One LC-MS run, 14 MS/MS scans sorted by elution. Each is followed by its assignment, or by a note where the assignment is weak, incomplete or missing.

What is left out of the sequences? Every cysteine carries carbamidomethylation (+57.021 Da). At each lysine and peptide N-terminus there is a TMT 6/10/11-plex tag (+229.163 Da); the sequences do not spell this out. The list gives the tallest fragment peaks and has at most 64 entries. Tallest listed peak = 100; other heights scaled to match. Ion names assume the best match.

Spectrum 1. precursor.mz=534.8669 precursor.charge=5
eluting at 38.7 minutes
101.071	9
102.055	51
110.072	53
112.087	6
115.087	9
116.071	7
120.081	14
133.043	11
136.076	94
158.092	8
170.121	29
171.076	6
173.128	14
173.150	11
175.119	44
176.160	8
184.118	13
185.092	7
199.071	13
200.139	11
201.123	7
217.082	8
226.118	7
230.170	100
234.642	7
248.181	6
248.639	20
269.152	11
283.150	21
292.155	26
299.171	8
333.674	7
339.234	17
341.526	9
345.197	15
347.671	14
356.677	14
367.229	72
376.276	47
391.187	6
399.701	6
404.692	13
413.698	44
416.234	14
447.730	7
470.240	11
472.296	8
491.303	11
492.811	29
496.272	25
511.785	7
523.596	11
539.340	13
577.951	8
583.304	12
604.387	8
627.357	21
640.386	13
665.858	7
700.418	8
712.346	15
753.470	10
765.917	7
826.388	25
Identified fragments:
y1 +R: 175.119
y5: 627.357
y6^2 +K: 492.811
y11^3: 523.596
y12^3 +Y: 577.951
b1 +H: 367.229
b1^2: 184.118
b2 +E: 496.272
b2^2: 248.639
b3 +S: 583.304
b3^2: 292.155
b4 +E: 712.346
b4^2: 356.677
b5 +N: 826.388
b5^2: 413.698
b6^2 +L: 470.240
y1-NH3: 158.092
b3-H2O^2: 283.150
b4-H2O^2: 347.671
b5-H2O^2: 404.692
a1: 339.234
int. SI-CO: 173.128
int. ES-H2O: 199.071
int. SI: 201.123
int. ES: 217.082
int. PQ: 226.118
Q immonium: 101.071
E immonium: 102.055
H immonium: 110.072
R-NH3 immonium: 112.087
C(cam) immonium: 133.043
Y immonium: 136.076
intact tag: 230.170
Possible identities:
#1 HESENLYSIACDKPQQVR and a calcium ion in place of two protons (+37.947 Da), position not fixed by the fragments, fairly confident

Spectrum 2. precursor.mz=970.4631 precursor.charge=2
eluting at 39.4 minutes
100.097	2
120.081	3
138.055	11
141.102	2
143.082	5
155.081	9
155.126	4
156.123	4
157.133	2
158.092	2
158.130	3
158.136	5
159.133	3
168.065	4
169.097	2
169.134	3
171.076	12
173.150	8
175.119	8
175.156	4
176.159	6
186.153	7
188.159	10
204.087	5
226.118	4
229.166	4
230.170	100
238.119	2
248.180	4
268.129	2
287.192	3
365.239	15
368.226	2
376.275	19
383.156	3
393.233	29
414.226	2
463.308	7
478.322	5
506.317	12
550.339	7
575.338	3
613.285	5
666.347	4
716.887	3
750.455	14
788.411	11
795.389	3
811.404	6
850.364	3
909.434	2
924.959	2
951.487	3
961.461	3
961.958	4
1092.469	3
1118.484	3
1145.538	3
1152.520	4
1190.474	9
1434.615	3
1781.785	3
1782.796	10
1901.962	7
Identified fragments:
y1 +K: 376.275
y2 +S: 463.308
y3 +S: 550.339
y5 +SI: 750.455
y8 +NQD[+37.9469]: 1145.538
y10 +CE: 1434.615
b1 +Y: 393.233
b2 +I: 506.317
b3 +C: 666.347
b4 +E: 795.389
b5 +N: 909.434
b7 +QD[+37.9469]: 1190.474
a1: 365.239
a2: 478.322
precursor-H2O^2: 961.461
intact tag: 230.170
precursor-H2O^2+i: 961.958
Possible identities:
#1 YICENQDSISSK + a calcium ion in place of two protons (+37.947 Da) (site open), fairly confident

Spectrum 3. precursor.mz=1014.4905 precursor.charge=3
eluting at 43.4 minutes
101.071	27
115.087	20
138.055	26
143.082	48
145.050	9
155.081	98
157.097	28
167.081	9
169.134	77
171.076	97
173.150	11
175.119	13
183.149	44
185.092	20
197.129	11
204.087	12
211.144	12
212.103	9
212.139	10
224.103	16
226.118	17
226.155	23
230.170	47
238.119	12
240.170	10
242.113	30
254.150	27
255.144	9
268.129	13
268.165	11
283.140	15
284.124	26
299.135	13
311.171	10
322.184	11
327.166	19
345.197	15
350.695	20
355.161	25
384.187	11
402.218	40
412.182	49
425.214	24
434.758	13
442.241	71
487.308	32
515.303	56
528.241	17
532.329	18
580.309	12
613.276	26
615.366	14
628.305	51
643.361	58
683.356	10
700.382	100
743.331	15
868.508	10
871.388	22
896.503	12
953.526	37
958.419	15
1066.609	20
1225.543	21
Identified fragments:
y1 +R: 175.119
y4 +P[+15.9949]GP: 442.241
y6 +GE: 628.305
y7 +D: 743.331
y9 +GA: 871.388
y10 +S: 958.419
y11^2 +P: 528.241
y13 +P[+15.9949]G: 1225.543
y13^2: 613.276
y2-NH3: 255.144
y4-NH3: 425.214
Q immonium: 101.071
intact tag: 230.170
Possible identities:
#1 GEQGP[+15.9949]P[+15.9949]GPTGPQGPIGQP[+15.9949]GPSGADGEP[+15.9949]GPR, doubtful
#2 GEQGPP[+15.9949]GP[+15.9949]TGPQGPIGQP[+15.9949]GPSGADGEP[+15.9949]GPR, doubtful
#3 GEQGPP[+15.9949]GPTGP[+15.9949]QGPIGQP[+15.9949]GPSGADGEP[+15.9949]GPR, doubtful
#4 GEQGPP[+15.9949]GPTGPQGP[+15.9949]IGQP[+15.9949]GPSGADGEP[+15.9949]GPR, doubtful
The peaks do not settle the modification site.

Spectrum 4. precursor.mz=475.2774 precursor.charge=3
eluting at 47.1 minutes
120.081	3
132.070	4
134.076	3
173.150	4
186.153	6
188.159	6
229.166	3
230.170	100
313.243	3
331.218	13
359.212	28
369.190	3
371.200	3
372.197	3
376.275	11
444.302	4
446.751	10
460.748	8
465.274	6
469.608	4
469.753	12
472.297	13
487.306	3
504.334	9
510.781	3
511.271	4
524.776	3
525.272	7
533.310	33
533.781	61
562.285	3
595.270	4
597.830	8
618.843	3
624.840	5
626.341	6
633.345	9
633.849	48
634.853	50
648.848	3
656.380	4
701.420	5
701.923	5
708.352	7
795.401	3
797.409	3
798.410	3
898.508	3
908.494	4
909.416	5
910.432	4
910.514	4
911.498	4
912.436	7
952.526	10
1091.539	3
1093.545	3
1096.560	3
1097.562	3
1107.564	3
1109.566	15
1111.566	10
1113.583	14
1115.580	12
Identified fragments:
y1 +K: 376.275
y2 +Q: 504.334
y6: 952.526
y7^2 +L: 533.310
b1 +E: 359.212
b2 +L: 472.297
b4 +PS: 656.380
y2-NH3: 487.306
a1: 331.218
a2: 444.302
intact tag: 230.170
Possible identities:
#1 ELPSLEQK plus a sodium ion in place of a proton (+21.982 Da), site not determined, fairly confident

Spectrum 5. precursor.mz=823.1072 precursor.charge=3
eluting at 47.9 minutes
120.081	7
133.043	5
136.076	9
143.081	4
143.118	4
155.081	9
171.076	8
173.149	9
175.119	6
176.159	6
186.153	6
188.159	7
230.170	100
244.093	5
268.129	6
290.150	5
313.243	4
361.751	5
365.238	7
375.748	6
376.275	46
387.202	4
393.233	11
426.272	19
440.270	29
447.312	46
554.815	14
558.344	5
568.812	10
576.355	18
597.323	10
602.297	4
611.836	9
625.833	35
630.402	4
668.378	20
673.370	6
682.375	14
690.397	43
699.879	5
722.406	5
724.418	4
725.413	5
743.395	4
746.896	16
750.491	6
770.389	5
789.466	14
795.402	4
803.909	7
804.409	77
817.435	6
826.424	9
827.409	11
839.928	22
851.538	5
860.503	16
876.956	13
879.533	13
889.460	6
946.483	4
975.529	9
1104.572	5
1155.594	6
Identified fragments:
y1 +K: 376.275
y2 +A: 447.312
y3 +E: 576.355
y4 +N: 690.397
y5 +V: 789.466
y6 +A: 860.503
y7 +D: 975.529
y8 +E: 1104.572
b1 +Y: 393.233
b2 +K: 750.491
b2^2: 375.748
b3 +E: 879.533
b3^2: 440.270
b5^2 +PC: 568.812
b6^2 +G: 597.323
b7^2 +G: 625.833
b8^2 +L: 682.375
b9^2 +E: 746.896
b10^2 +D: 804.409
b11^2 +A: 839.928
b12^2 +V: 889.460
b13^2 +N: 946.483
y3-H2O: 558.344
y4-NH3: 673.370
b10-H2O^2: 795.402
a1: 365.238
a3: 851.538
precursor-NH3^3: 817.435
int. NE: 244.093
C(cam) immonium: 133.043
Y immonium: 136.076
intact tag: 230.170
Possible identities:
#1 YKEPCGGLEDAVNEAK, confident
Modifications: only the fixed ones; Monoisotopic mass: 2466.3033 Da; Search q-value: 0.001

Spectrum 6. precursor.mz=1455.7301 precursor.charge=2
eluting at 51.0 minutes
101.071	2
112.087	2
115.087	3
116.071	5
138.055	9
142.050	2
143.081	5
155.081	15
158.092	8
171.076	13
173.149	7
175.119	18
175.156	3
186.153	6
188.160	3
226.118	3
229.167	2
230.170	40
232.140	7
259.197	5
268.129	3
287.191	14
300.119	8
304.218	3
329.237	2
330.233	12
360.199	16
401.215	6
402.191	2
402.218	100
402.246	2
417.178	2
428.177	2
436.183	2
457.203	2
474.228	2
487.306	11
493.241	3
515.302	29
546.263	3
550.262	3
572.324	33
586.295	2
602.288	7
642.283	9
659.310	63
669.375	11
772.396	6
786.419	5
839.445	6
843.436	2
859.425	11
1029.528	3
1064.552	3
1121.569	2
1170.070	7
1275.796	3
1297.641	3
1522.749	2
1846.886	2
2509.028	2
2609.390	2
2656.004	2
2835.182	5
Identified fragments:
y1 +R: 175.119
y2 +G: 232.140
y3 +Q: 360.199
y5 +GE: 546.263
y6 +P[+15.9949]: 659.310
y7 +I: 772.396
y8 +S: 859.425
y10 +GL: 1029.528
y13 +GPN: 1297.641
y15 +PQ: 1522.749
y19: 1846.886
y24^2: 1170.070
b1 +G: 287.191
b2 +D: 402.218
b3 +I: 515.302
b4 +G: 572.324
b5 +P: 669.375
b7 +P[+15.9949]G: 839.445
b9 +PQ: 1064.552
b10 +G: 1121.569
y1-NH3: 158.092
y6-NH3: 642.283
a1: 259.197
a3: 487.306
int. P[+15.9949]G-CO: 143.081
int. GP: 155.081
int. P[+15.9949]G: 171.076
int. PQ: 226.118
int. GPP[+15.9949]: 268.129
int. P[+15.9949]GE: 300.119
int. P[+15.9949]GEQ: 428.177
int. PP[+15.9949]GPQ: 493.241
int. PP[+15.9949]GPQG: 550.262
Q immonium: 101.071
R-NH3 immonium: 112.087
intact tag: 230.170
Possible identities:
#1 GDIGPP[+15.9949]GPQGPP[+15.9949]GPQGPNGLSIP[+15.9949]GEQGR, leaning

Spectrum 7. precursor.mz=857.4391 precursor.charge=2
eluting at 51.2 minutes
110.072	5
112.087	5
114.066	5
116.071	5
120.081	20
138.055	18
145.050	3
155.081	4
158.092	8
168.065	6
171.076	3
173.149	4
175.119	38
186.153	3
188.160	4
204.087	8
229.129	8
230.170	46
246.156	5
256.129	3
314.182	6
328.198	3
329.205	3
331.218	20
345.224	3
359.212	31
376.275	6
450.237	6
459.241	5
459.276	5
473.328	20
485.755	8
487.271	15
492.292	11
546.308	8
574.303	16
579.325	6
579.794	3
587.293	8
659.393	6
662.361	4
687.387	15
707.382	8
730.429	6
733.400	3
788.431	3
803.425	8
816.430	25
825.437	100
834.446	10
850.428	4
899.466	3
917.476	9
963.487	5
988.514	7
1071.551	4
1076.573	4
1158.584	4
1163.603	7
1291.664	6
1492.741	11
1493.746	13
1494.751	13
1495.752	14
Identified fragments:
y1 +R: 175.119
y2 +A: 246.156
y3 +V: 345.224
y4 +F: 492.292
y5 +S: 579.325
b1 +Q[+0.9840]: 359.212
b2 +Q: 487.271
b3 +S: 574.303
b4 +L: 687.387
b5 +E: 816.430
b6 +T: 917.476
b7 +A: 988.514
y1-NH3: 158.092
y2-NH3: 229.129
y3-NH3: 328.198
y6-CH4SO: 662.361
y7-CH4SO: 733.400
y8-CH4SO: 834.446
y9-CH4SO: 963.487
y10-CH4SO: 1076.573
y11-CH4SO: 1163.603
y12-CH4SO: 1291.664
b6-H2O: 899.466
b8-CH4SO: 1071.551
b9-CH4SO: 1158.584
a1: 331.218
a2: 459.276
a3: 546.308
a4: 659.393
a5: 788.431
precursor-CH4SO^2: 825.437
R-NH3 immonium: 112.087
F immonium: 120.081
intact tag: 230.170
Possible identities:
#1 Q[+0.9840]QSLETAM[+15.9949]SFVAR, confident
Modifications: deamidation on Q1 and oxidation on M8; Monoisotopic mass: 1712.8606 Da; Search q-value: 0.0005

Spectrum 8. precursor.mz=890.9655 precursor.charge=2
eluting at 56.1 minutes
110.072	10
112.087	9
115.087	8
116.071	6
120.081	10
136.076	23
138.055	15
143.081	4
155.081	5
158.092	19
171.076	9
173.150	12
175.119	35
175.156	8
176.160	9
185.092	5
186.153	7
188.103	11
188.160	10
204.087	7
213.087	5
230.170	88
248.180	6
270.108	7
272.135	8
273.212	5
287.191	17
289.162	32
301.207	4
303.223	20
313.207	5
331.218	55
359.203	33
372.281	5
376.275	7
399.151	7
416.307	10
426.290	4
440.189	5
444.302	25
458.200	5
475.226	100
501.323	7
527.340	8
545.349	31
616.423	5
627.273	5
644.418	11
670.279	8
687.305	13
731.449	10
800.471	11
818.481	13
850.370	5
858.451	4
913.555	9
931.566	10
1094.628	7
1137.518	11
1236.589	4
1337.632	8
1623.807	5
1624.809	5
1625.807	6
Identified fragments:
y1 +R: 175.119
y3 +GG: 289.162
y5 +GE: 475.226
y7 +PD: 687.305
y8 +Y: 850.370
y11 +SSL: 1137.518
y12 +V: 1236.589
y13 +T: 1337.632
b1 +T: 331.218
b2 +I: 444.302
b3 +T: 545.349
b4 +V: 644.418
b5 +S: 731.449
b6 +S: 818.481
b7 +L: 931.566
b8 +Y: 1094.628
y1-NH3: 158.092
y3-NH3: 272.135
y5-NH3: 458.200
y7-NH3: 670.279
b2-H2O: 426.290
b3-H2O: 527.340
b6-H2O: 800.471
b7-H2O: 913.555
a1: 303.223
a2: 416.307
a4: 616.423
int. PD-CO: 185.092
int. PD: 213.087
int. PDG: 270.108
int. PDGE: 399.151
R-NH3 immonium: 112.087
Y immonium: 136.076
intact tag: 230.170
Possible identities:
#1 TITVSSLYPDGEGGR, confident
Modifications: only the fixed ones; Monoisotopic mass: 1779.9206 Da; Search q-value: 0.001

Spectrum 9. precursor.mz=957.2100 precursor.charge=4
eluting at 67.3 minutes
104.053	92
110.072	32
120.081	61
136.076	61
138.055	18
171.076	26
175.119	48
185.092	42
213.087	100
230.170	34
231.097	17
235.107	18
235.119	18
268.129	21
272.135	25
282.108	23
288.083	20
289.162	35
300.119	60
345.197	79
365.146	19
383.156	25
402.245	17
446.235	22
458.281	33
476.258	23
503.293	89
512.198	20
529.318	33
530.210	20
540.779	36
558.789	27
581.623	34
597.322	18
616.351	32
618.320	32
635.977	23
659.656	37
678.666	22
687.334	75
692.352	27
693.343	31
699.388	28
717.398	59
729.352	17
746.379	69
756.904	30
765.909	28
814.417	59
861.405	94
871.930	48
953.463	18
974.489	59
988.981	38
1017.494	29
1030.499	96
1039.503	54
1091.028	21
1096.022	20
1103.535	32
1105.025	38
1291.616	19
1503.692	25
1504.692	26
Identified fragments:
y1 +R: 175.119
y2 +N: 289.162
y3 +I: 402.245
y4 +T: 503.293
y5 +D: 618.320
y6 +Q: 746.379
y7 +D: 861.405
y8 +I: 974.489
y9 +E: 1103.535
y11 +ST: 1291.616
y13 +PD: 1503.692
b1 +D: 345.197
b2 +I: 458.281
b3 +A: 529.318
b4 +S: 616.351
b5 +T: 717.398
b7^2 +PH: 476.258
b8^2 +E: 540.779
b9^2 +L: 597.322
b11^2 +YR: 756.904
b12^2 +N[+0.9840]: 814.417
b13^2 +D: 871.930
b13^3: 581.623
b14^2 +Y: 953.463
b14^3: 635.977
b15^2 +A: 988.981
b15^3: 659.656
b16^2 +T: 1039.503
b16^3: 693.343
b17^2 +M: 1105.025
y2-NH3: 272.135
y6-NH3: 729.352
b5-H2O: 699.388
b16-H2O^2: 1030.499
b17-H2O^2: 1096.022
int. PD-CO: 185.092
int. PD: 213.087
int. TE: 231.097
int. YA: 235.107
int. PH: 235.119
int. PDS-H2O: 282.108
int. PDS: 300.119
int. PDSTE: 530.210
M immonium: 104.053
H immonium: 110.072
Y immonium: 136.076
intact tag: 230.170
y13+i: 1504.692
Possible identities:
#1 DIASTPHELYRN[+0.9840]DYATMLPDSTEIDQDTINR with an M+1 precursor, fairly confident
Modifications: deamidation on N12; Monoisotopic mass: 3823.8050 Da

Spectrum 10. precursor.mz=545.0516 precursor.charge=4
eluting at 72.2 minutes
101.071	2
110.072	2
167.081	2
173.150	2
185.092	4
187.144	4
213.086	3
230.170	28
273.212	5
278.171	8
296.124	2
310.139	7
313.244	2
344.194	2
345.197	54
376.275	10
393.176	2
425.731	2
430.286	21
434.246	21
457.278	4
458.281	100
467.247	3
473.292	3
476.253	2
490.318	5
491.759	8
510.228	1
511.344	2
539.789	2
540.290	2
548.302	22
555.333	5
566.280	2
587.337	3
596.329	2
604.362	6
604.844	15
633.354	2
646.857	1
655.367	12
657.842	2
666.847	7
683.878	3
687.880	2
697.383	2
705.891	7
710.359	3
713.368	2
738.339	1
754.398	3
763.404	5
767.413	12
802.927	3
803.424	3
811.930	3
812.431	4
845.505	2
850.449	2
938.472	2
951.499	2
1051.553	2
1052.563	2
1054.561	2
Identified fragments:
y1 +K: 376.275
y2 +N: 490.318
y3 +N: 604.362
y5 +LQ: 845.505
y6^2 +D[+21.9819]: 491.759
y7^2 +L: 548.302
y8^2 +L: 604.844
y9^2 +T: 655.367
y10^2 +T: 705.891
y11^2 +D: 763.404
y12^2 +P: 811.930
b1 +D: 345.197
b2 +L: 458.281
b3 +P: 555.333
b5 +PD: 767.413
y2-NH3: 473.292
y3-NH3: 587.337
y7-NH3^2: 539.789
y8-NH3^2: 596.329
y9-NH3^2: 646.857
y10-NH3^2: 697.383
y11-H2O^2: 754.398
y12-H2O^2: 802.927
y12-NH3^2: 803.424
b6-H2O: 850.449
b7-H2O: 951.499
a2: 430.286
int. PD-CO: 185.092
int. PD: 213.086
int. PPD: 310.139
Q immonium: 101.071
intact tag: 230.170
y7-NH3^2+i: 540.290
y12^2+i: 812.431
Possible identities:
#1 DLPPDTTLLDLQNNK + a sodium ion in place of a proton (+21.982 Da) (site open), fairly confident

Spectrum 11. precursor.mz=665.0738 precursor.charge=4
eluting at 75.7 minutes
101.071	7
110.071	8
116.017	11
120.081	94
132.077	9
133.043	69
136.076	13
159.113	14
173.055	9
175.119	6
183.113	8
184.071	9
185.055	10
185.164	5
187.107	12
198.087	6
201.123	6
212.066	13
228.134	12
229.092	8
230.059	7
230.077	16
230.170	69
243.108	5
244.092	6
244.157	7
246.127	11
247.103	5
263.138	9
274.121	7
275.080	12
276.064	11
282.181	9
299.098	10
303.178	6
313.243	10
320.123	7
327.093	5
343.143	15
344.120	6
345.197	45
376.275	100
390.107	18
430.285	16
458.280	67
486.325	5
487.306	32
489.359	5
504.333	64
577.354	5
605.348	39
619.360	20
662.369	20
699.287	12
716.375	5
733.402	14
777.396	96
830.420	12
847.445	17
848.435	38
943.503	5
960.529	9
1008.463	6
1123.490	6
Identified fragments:
y1 +K: 376.275
y2 +Q: 504.333
y3 +D: 619.360
y4 +N: 733.402
y5 +N: 847.445
y6 +L: 960.529
b1 +D: 345.197
b2 +I: 458.280
b3 +F: 605.348
b4 +G: 662.369
b5 +D: 777.396
b6 +A: 848.435
b7 +C: 1008.463
b8 +D: 1123.490
y2-H2O: 486.325
y2-NH3: 487.306
y2-NH3^2: 244.157
y4-NH3: 716.375
y6-NH3: 943.503
b6-H2O: 830.420
a2: 430.285
a3: 577.354
int. SV-CO: 159.113
int. GD: 173.055
int. LS-H2O: 183.113
int. SV: 187.107
int. LS: 201.123
int. LN: 228.134
int. NN: 229.092
int. DN: 230.077
int. DQ: 244.092
int. CL-CO: 246.127
int. CL: 274.121
int. NC: 275.080
int. CD: 276.064
int. FGD: 320.123
int. NND: 344.120
int. CDN: 390.107
Q immonium: 101.071
F immonium: 120.081
C(cam) immonium: 133.043
intact tag: 230.170
Possible identities:
#1 DIFGDACDNCLSVLNNDQK with an M+1 precursor, confident
Modifications: only the fixed ones; Monoisotopic mass: 2655.2674 Da; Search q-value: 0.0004

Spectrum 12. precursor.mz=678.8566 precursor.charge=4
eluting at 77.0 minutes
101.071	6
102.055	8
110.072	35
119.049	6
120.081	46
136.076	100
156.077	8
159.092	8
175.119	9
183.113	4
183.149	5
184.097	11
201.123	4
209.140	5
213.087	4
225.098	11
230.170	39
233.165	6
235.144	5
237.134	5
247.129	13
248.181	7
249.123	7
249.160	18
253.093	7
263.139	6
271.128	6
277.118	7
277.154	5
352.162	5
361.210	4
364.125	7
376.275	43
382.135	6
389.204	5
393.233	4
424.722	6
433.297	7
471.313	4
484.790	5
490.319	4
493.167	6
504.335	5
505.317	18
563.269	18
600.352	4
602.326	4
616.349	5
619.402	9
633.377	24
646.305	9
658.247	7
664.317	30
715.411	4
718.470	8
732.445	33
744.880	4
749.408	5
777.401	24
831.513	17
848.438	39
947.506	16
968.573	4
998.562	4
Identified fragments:
y1 +K: 376.275
y2 +E: 505.317
y3 +Q: 633.377
y4 +V: 732.445
y5 +V: 831.513
y6 +H: 968.573
y6^2: 484.790
y10^2: 744.880
b1 +M: 361.210
b3 +SD: 563.269
b4 +T: 664.317
b5 +L: 777.401
b6 +A: 848.438
b7 +V: 947.506
y3-NH3: 616.349
b4-H2O: 646.305
a5: 749.408
int. HV-CO: 209.140
int. N[+0.9840]H-CO: 225.098
int. VY-CO: 235.144
int. HV: 237.134
int. FE-CO: 249.123
int. YI-CO: 249.160
int. N[+0.9840]H: 253.093
int. VY: 263.139
int. FE: 277.118
int. YI: 277.154
int. N[+0.9840]HV: 352.162
int. EN[+0.9840]H-H2O: 364.125
int. EN[+0.9840]H: 382.135
Q immonium: 101.071
E immonium: 102.055
H immonium: 110.072
F immonium: 120.081
Y immonium: 136.076
intact tag: 230.170
Possible identities:
#1 MSDTLAVYIFEEN[+0.9840]HVVQEK with an M+1 precursor, fairly confident
Modifications: deamidation on N13; Monoisotopic mass: 2710.3930 Da

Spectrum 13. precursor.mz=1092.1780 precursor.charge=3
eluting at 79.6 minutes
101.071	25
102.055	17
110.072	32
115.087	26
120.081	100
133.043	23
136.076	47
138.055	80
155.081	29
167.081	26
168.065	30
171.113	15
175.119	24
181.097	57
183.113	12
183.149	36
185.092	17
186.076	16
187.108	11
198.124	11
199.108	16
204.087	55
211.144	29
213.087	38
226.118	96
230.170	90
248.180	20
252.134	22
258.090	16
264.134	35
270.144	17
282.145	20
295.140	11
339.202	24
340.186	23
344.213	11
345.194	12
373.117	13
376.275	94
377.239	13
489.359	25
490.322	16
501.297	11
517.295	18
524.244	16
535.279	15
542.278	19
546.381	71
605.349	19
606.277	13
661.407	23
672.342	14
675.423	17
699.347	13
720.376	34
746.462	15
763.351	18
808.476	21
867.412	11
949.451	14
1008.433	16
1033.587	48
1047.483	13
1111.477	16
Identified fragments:
y1 +K: 376.275
y2 +L: 489.359
y3 +G: 546.381
y4 +D: 661.407
y5 +F: 808.476
y8 +PGA: 1033.587
y8^2: 517.295
b1 +N[+0.9840]: 345.194
b3 +M[+15.9949]N: 606.277
b6 +CIE: 1008.433
b3-CH4SO: 542.278
int. PGA: 226.118
int. PLE: 340.186
E immonium: 102.055
F immonium: 120.081
C(cam) immonium: 133.043
intact tag: 230.170
Possible identities:
#1 N[+0.9840]M[+15.9949]NCIEMGGNPLENSGFEPGAFDGLK with an M+1 precursor, doubtful
#2 NM[+15.9949]N[+0.9840]CIEMGGN[+0.9840]PLENSGFEPGAFDGLK, doubtful
#3 NM[+15.9949]N[+0.9840]CIEMGGNPLEN[+0.9840]SGFEPGAFDGLK, doubtful
#4 N[+0.9840]M[+15.9949]NCIEMGGN[+0.9840]PLENSGFEPGAFDGLK, doubtful

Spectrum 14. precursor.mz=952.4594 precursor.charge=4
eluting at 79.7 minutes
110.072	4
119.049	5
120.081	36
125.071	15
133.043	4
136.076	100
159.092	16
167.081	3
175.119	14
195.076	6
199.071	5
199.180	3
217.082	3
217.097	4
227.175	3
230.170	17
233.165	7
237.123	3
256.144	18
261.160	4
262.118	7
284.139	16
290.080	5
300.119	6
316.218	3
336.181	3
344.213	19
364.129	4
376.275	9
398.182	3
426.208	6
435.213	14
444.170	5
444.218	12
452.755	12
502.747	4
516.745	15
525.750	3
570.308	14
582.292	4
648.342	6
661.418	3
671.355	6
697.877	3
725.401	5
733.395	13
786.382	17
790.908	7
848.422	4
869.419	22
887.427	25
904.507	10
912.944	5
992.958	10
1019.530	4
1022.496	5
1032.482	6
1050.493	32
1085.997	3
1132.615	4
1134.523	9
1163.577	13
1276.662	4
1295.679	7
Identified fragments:
y1 +R: 175.119
y3 +KE: 661.418
y5 +NE: 904.507
y5^2: 452.755
y6 +D: 1019.530
y7 +L: 1132.615
y8 +Y: 1295.679
y8^2: 648.342
y9^2 +V: 697.877
y10^2 +A: 733.395
y11^2 +D: 790.908
y12^2 +D: 848.422
y13^2 +E: 912.944
y14^2 +C: 992.958
y15^2 +W: 1085.997
y16^2 +P: 1134.523
b1 +N: 344.213
b3 +PE: 570.308
b4 +T: 671.355
b5 +D: 786.382
b6 +T: 887.427
b7 +Y: 1050.493
b8 +I: 1163.577
b9 +L: 1276.662
b6-H2O: 869.419
b7-H2O: 1032.482
a1: 316.218
a7: 1022.496
int. TD-H2O: 199.071
int. IL-CO: 199.180
int. TD: 217.082
int. IL: 227.175
int. LF-CO: 233.165
int. PW-CO: 256.144
int. LF: 261.160
int. FN: 262.118
int. PW: 284.139
int. CE: 290.080
int. NPW: 398.182
int. PWC: 444.170
F immonium: 120.081
C(cam) immonium: 133.043
Y immonium: 136.076
W immonium: 159.092
intact tag: 230.170
Possible identities:
#1 NPETDTYILFNPWCEDDAVYLDNEKER with an M+2 precursor, confident
Modifications: only the fixed ones; Monoisotopic mass: 3803.8031 Da; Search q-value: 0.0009

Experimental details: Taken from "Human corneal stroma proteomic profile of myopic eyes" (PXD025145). Species sampled: Homo sapiens. Sample details: run type: fraction series; material: corneal stroma tissue (surgical lenticule); clinical group: myopia; tmt channels: low myopia (3 pools) and high myopia (3 pools); fraction: fraction 5. Digestion: trypsin. Fragmentation was carried out by HCD, with Q Exactive as the instrument.